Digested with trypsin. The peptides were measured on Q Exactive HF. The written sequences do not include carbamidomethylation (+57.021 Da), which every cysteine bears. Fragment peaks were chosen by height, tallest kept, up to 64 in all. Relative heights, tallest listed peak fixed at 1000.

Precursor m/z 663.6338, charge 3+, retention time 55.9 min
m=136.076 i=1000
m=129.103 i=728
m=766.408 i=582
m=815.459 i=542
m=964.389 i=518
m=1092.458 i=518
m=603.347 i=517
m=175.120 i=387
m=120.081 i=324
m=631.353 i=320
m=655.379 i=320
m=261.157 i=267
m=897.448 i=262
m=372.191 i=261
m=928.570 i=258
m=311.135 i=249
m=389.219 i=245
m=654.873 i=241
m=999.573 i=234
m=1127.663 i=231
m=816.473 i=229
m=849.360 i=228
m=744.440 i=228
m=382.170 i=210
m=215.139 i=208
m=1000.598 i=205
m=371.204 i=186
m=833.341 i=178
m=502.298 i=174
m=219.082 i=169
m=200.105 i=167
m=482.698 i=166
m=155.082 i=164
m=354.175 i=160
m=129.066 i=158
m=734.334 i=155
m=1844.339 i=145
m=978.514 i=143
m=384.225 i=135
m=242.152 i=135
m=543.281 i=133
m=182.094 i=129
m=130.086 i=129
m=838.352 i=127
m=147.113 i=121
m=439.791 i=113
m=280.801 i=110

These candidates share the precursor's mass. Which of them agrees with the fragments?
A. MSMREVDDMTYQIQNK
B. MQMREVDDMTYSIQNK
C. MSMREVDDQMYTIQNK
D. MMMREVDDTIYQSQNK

The peptide is MSMREVDDQMYTIQNK (C). Matched ions (b and y): 9 for A, 4 for B, 13 for C and 3 for D.

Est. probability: 0.99
Labelled peaks: 147.113 [y1 +K] | 261.157 [y2 +N] | 389.219 [y3 +Q] | 502.298 [y4 +I] | 603.347 [y5 +T] | 766.408 [y6 +Y] | 897.448 [y7 +M] | 219.082 [b2 +MS] | 734.334 [b6] | 849.360 [b7 +D] | 964.389 [b8 +D] | 482.698 [b8^2+] | 1092.458 [b9 +Q] | 129.103 [y1-H2O] | 130.086 [y1-NH3] | 371.204 [y3-H2O] | 372.191 [y3-NH3] | 215.139 [internal TI] | 242.152 [internal IQ] | 136.076 [Imm-Y]